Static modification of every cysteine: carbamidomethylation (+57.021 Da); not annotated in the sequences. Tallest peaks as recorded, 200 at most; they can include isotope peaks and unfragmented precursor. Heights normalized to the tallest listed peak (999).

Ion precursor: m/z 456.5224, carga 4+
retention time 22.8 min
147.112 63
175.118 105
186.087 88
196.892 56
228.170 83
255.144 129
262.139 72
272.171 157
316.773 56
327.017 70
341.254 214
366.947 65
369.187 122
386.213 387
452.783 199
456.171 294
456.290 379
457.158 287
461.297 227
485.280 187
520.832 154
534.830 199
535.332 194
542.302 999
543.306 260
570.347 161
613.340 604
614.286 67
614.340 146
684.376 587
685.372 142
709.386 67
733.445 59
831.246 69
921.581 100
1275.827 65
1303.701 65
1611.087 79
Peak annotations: 175.12 y1 +R | 272.17 y2 +P | 386.21 y3 +N | 485.28 y4 +V | 542.30 y5 +G | 613.34 y6 +A | 684.38 y7 +A | 228.17 b2 +KV | 341.25 b3 +I | 921.58 b9 | 461.30 b9²⁺ | 534.83 b10²⁺ +F | 570.35 b11²⁺ +A | 255.14 y2-NH3 | 369.19 y3-NH3 | 452.78 b9-NH3²⁺ | 186.09 int GQ | 535.33 b10²⁺ 13C | 543.31 y5 13C | 614.34 y6 13C
Potential peptides:
1) KVIKPVAGQFAAAGVNPR	high, 99%
Modifications: none; Formula: C83H139N25O21; Monoisotopic mass: 1822.0577 Da; Explained intensity: 71%; Backbone bonds with an ion: 11 of 17; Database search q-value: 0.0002; Species: Mycolicibacterium smegmatis; Measured neutral mass: 1822.060 Da

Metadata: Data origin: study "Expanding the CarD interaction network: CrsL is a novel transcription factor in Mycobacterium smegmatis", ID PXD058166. Material from Mycolicibacterium smegmatis was analysed. The peptides result from digestion with trypsin. Acquired on Orbitrap Fusion Lumos with HCD.